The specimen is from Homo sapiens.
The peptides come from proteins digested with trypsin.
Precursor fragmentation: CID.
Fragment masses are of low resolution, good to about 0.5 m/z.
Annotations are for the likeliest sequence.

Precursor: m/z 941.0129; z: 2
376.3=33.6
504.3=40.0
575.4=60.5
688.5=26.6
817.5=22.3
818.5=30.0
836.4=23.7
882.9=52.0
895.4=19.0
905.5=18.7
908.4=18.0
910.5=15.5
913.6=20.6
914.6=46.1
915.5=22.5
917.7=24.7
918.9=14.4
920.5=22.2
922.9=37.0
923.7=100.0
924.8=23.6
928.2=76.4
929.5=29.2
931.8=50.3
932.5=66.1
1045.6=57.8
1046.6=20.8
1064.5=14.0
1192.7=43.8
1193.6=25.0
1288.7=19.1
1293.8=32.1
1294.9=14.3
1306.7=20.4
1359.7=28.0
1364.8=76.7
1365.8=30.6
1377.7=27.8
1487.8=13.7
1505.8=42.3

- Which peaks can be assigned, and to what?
  376.3 (y1+ +K[+229.1629]); 504.3 (y2+ +Q); 575.4 (y3+ +A); 688.5 (y4+ +L); 817.5 (y5+ +E); 1045.6 (y7+ +LD); 1192.7 (y8+ +F); 1293.8 (y9+ +T); 1364.8 (y10+ +A); 836.4 (b8+); 1064.5 (b10+ +LD); 1193.6 (b11+ +E); 1306.7 (b12+ +L); 1377.7 (b13+ +A); 1505.8 (b14+ +Q); 818.5 (b8-H2O+); 1288.7 (b12-H2O+); 1359.7 (b13-H2O+); 1487.8 (b14-H2O+); 931.8 (parent-H2O++); 1046.6 (y7+ M+1); 1294.9 (y9+ M+1); 1365.8 (y10+ M+1)

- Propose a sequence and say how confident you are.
  TSQTVATFLDELAQK[+229.1629] (prob. 0.99)

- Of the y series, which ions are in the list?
  y1, y2, y3, y4, y5, y7, y8, y9 and y10.